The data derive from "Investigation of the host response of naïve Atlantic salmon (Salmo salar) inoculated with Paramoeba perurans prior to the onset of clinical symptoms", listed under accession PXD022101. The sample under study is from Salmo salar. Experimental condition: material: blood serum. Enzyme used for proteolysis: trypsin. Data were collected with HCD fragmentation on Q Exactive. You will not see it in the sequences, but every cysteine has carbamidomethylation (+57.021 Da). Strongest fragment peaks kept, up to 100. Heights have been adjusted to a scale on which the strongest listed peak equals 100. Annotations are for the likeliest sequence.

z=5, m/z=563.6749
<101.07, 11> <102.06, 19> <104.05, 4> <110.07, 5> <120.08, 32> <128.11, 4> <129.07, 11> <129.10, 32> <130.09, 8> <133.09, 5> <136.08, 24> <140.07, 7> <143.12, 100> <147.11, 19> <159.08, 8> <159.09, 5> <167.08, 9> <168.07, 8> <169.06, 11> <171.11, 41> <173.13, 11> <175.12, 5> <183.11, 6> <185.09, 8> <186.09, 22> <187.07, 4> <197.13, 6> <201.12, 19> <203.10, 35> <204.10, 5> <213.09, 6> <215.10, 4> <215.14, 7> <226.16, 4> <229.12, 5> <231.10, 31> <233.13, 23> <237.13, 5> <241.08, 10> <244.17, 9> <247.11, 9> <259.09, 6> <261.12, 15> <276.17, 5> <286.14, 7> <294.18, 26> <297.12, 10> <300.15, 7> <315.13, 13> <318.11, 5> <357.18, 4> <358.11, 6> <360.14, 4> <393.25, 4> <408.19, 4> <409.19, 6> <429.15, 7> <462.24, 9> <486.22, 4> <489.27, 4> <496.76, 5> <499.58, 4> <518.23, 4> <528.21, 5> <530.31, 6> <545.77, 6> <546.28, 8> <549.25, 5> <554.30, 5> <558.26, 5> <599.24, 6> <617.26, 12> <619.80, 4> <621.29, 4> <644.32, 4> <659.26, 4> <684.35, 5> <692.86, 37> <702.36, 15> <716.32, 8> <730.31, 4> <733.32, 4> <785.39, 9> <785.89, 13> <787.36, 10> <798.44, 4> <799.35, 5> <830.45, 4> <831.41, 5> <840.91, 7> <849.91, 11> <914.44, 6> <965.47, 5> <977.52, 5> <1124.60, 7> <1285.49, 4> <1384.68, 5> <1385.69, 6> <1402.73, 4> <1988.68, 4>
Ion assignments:
| m/z | ion |
|---|---|
| 147.11 | y1 +K |
| 294.18 | y2 +F |
| 393.25 | y3 +V |
| 197.13 | y3^2 |
| 530.31 | y4 +H |
| 702.36 | y6 +GD |
| 830.45 | y7 +K |
| 977.52 | y8 +F |
| 489.27 | y8^2 |
| 1124.60 | y9 +F |
| 644.32 | y10^2 +Y |
| 692.86 | y11^2 +P |
| 462.24 | y11^3 |
| 785.39 | y13^2 +GQ |
| 849.91 | y14^2 +E |
| 914.44 | y15^2 +E |
| 171.11 | b2 +GL |
| 300.15 | b3 +E |
| 617.26 | b6 +MDA |
| 716.32 | b7 +V |
| 787.36 | b8 +A |
| 129.10 | y1-H2O |
| 130.09 | y1-NH3 |
| 276.17 | y2-H2O |
| 684.35 | y6-H2O |
| 840.91 | y14-H2O^2 |
| 528.21 | b5-H2O |
| 599.24 | b6-H2O |
| 143.12 | a2 |
| 159.08 | int. DA-CO |
| 173.13 | int. VT-CO |
| 183.11 | int. VT-H2O |
| 186.09 | int. GQ |
| 187.07 | int. DA |
| 201.12 | int. VT |
| 203.10 | int. TE-CO |
| 213.09 | int. TE-H2O |
| 231.10 | int. TE |
| 233.13 | int. PY-CO |
| 237.13 | int. HV |
| 241.08 | int. EE-H2O |
| 259.09 | int. EE |
| 261.12 | int. PY |
| 286.14 | int. DAV |
| 297.12 | int. EGQ-H2O |
| 315.13 | int. EGQ |
| 318.11 | int. MDA |
| 357.18 | int. DAVA |
| 360.14 | int. TEE |
| 101.07 | imm. Q |
| 102.06 | imm. E |
| 104.05 | imm. M |
| 110.07 | imm. H |
| 120.08 | imm. F |
| 136.08 | imm. Y |
| 204.10 | int. TE-CO iso1 |
| 785.89 | y13^2 iso1 |
Best match: GLEMDAVAVTEEGQPYFFKGDHVFK
Confidence: secure, 99%
PTMs: none | Molecular formula: C129H188N30O39S | Calculated monoisotopic mass: 2813.3371 Da | Matched intensity: 76% | Backbone bonds with an ion: 18 of 24 | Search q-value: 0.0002 | Protein match: Hemopexin (hpxa, A0A1S3PQV6) | Residues: 54-78 | Neutral mass: 2813.338 Da